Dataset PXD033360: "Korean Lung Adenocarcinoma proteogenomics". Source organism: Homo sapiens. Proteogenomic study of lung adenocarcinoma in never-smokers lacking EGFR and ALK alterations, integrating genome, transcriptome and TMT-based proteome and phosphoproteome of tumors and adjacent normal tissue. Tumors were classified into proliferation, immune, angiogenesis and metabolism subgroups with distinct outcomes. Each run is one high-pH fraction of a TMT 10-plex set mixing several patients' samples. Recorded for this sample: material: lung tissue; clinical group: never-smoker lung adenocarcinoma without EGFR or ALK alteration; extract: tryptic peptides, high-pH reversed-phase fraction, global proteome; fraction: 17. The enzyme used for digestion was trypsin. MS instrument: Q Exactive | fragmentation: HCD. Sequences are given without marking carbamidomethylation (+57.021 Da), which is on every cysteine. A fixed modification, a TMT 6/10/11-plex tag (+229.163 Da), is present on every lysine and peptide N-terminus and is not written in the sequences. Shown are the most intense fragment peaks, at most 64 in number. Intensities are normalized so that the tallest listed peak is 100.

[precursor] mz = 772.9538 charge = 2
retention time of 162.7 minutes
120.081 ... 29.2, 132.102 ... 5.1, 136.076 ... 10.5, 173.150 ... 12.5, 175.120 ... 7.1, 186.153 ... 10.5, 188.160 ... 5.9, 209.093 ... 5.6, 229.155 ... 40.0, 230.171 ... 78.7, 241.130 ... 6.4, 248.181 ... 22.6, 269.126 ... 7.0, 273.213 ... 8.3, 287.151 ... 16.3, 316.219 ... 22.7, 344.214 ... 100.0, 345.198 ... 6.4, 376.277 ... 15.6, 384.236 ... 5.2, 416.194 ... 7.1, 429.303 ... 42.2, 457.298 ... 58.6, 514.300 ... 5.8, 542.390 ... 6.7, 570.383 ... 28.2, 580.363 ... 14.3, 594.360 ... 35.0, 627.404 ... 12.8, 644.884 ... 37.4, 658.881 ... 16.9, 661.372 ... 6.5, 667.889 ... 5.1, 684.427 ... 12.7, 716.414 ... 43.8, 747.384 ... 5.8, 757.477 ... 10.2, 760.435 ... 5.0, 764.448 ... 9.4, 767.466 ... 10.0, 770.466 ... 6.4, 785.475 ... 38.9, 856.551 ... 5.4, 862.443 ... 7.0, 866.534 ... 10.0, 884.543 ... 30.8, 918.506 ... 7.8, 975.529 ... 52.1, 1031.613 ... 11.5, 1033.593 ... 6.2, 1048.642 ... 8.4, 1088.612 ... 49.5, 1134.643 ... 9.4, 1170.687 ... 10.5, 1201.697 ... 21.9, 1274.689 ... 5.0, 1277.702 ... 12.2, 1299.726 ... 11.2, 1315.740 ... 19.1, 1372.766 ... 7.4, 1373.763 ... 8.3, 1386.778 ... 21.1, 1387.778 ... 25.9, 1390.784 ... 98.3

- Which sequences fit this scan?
  NILGGTVFREPI
Reliability: secure

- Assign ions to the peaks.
  132.102: y1
229.155: y2
514.300: y4
661.372: y5
760.435: y6
918.506: y8
975.529: y9
1088.612: y10
1201.697: y11
344.214: b1
457.298: b2
570.383: b3
627.404: b4
684.427: b5
785.475: b6
884.543: b7
1031.613: b8
594.360: b9^2
658.881: b10^2
767.466: b6-18
866.534: b7-18
1170.687: b9-17
1299.726: b10-17
316.219: a1
429.303: a2
542.390: a3
757.477: a6
856.551: a7
764.448: precursor-17^2
120.081: imm(F)
230.171: intact tag

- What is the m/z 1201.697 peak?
  The ion y11 gives the peak at m/z 1201.697; it corresponds to the last 11 residues (ILGGTVFREPI), charge 1+.

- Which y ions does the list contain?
  y1, y2, y4, y5, y6, y8, y9, y10 and y11.

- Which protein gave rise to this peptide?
  Isocitrate dehydrogenase [NADP], mitochondrial (IDH2, P48735), residues 141 to 152.